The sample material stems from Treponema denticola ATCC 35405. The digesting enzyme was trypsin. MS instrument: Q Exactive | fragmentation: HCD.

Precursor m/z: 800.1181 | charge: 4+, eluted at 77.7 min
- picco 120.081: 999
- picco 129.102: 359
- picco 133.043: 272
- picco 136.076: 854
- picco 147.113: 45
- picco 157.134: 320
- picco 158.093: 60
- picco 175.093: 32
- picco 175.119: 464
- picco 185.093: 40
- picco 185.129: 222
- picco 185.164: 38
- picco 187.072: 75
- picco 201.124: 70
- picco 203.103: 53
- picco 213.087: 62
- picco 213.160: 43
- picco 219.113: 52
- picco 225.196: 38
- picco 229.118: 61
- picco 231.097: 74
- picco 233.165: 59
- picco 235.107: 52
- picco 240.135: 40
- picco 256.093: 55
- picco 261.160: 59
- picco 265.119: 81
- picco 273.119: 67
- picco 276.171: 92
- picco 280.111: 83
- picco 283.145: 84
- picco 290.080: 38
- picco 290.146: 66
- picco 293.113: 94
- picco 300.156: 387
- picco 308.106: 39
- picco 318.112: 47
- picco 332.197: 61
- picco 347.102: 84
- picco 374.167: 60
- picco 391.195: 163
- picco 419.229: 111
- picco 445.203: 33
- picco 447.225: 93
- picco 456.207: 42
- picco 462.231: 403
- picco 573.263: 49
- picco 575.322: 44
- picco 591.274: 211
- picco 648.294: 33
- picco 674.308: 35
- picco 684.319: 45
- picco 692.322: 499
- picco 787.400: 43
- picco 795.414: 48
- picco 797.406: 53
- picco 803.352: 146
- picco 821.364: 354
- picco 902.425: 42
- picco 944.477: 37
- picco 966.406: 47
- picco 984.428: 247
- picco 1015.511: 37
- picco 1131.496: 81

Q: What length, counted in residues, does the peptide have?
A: 27 residues long.

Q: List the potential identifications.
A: ALDFKPDDKEVLFAMGEC[+57.0215]FYETEATDR
Estimated confidence: 0.99
Could also be: none in contention

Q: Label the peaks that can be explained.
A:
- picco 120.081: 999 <imm. F>
- picco 129.102: 359 <unassigned>
- picco 133.043: 272 <imm. C(cam)>
- picco 136.076: 854 <imm. Y>
- picco 147.113: 45 <unassigned>
- picco 157.134: 320 <a2>
- picco 158.093: 60 <y1-NH3>
- picco 175.093: 32 <unassigned>
- picco 175.119: 464 <y1>
- picco 185.093: 40 <int(PD-CO)>
- picco 185.129: 222 <b2>
- picco 185.164: 38 <int(VL-CO)>
- picco 187.072: 75 <int(GE)>
- picco 201.124: 70 <int(LD-CO)>
- picco 203.103: 53 <int(ET-CO)>
- picco 213.087: 62 <int(PD)>
- picco 213.160: 43 <int(VL)>
- picco 219.113: 52 <int(FA)>
- picco 225.196: 38 <unassigned>
- picco 229.118: 61 <int(LD)>
- picco 231.097: 74 <int(ET)>
- picco 233.165: 59 <int(LF-CO)>
- picco 235.107: 52 <unassigned>
- picco 240.135: 40 <unassigned>
- picco 256.093: 55 <unassigned>
- picco 261.160: 59 <int(LF)>
- picco 265.119: 81 <int(YE-CO)>
- picco 273.119: 67 <y2-NH3>
- picco 276.171: 92 <int(FK)>
- picco 280.111: 83 <int(C[+57.0215]F-CO)>
- picco 283.145: 84 <unassigned>
- picco 290.080: 38 <int(EC[+57.0215])>
- picco 290.146: 66 <y2>
- picco 293.113: 94 <int(YE)>
- picco 300.156: 387 <b3>
- picco 308.106: 39 <int(C[+57.0215]F)>
- picco 318.112: 47 <int(MGE)>
- picco 332.197: 61 <int(LFA)>
- picco 347.102: 84 <int(GEC[+57.0215])>
- picco 374.167: 60 <y3-NH3>
- picco 391.195: 163 <y3>
- picco 419.229: 111 <a4>
- picco 445.203: 33 <y4-NH3>
- picco 447.225: 93 <b4>
- picco 456.207: 42 <int(KPDD)>
- picco 462.231: 403 <y4>
- picco 573.263: 49 <y5-H2O>
- picco 575.322: 44 <b5>
- picco 591.274: 211 <y5>
- picco 648.294: 33 <unassigned>
- picco 674.308: 35 <y6-H2O>
- picco 684.319: 45 <int(PDDKEV)>
- picco 692.322: 499 <y6>
- picco 787.400: 43 <b7>
- picco 795.414: 48 <b14(2+)>
- picco 797.406: 53 <unassigned>
- picco 803.352: 146 <y7-H2O>
- picco 821.364: 354 <y7>
- picco 902.425: 42 <b8>
- picco 944.477: 37 <unassigned>
- picco 966.406: 47 <unassigned>
- picco 984.428: 247 <y8>
- picco 1015.511: 37 <unassigned>
- picco 1131.496: 81 <y9>

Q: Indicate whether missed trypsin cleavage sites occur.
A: Yes, 1; the enzyme did not cut after K9.

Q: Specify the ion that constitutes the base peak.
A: Peak at m/z 120.081, assigned imm. F: the immonium ion of phenylalanine.

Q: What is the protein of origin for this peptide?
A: TPR domain protein (TDE_2672, Q73JA3), residues 191 to 217.